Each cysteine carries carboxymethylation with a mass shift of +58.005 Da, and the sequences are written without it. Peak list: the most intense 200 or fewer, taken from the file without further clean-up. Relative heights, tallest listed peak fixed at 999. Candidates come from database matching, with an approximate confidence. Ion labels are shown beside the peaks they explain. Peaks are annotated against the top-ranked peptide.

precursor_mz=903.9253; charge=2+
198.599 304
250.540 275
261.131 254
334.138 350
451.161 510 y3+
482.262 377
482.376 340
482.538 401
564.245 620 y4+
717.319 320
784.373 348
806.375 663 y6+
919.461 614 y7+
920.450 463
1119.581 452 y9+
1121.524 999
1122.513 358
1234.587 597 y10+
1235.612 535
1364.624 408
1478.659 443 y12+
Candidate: GLGTDEDSLIEIICS[+27.9949]R (0.40)
Precursor neutral mass: 1805.836 Da

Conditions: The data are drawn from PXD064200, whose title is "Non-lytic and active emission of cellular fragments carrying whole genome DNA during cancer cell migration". Biological source: Mus musculus. The proteins underwent trypsin digestion. Measurements were performed with Orbitrap Fusion as the instrument.